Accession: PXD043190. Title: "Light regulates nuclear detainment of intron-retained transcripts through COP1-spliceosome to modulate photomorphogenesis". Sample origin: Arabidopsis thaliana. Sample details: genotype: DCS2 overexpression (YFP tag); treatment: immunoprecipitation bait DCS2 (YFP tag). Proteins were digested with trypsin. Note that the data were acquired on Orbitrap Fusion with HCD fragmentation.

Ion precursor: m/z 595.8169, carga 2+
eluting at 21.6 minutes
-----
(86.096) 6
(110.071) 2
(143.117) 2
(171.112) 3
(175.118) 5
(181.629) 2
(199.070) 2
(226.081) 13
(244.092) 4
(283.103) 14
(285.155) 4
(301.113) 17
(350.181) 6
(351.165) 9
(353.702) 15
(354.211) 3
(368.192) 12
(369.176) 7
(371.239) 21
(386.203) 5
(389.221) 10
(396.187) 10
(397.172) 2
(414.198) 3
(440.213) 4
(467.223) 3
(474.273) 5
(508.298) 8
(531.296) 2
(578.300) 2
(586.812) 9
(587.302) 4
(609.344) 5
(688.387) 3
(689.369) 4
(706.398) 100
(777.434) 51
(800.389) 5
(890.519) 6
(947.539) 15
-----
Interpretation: ENGLAPTHPVR, probability 99%
Calculated mass: 1189.6204 Da; Precursor mass error: -0.9 ppm; Intensity explained: 88%; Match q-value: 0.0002; Measured neutral mass: 1189.619 Da; Peptide ends: one end was not made by the enzyme
Identified fragments: 86.096 is imm L/I, 110.071 is imm H, 143.117 is int GL-28, 171.112 is int GL, 175.118 is y1, 226.081 is b2-18, 244.092 is b2, 283.103 is b3-18, 285.155 is int NGL, 301.113 is b3, 353.702 is y6^2, 354.211 is y3-17, 371.239 is y3, 386.203 is a4, 389.221 is y7^2, 396.187 is b4-18, 397.172 is b4-17, 414.198 is b4, 467.223 is b5-18, 474.273 is y9^2, 508.298 is y4, 531.296 is y10^2, 586.812 is precursor-18^2, 587.302 is precursor-17^2, 609.344 is y5, 688.387 is y6-18, 689.369 is y6-17, 706.398 is y6, 777.434 is y7, 890.519 is y8, 947.539 is y9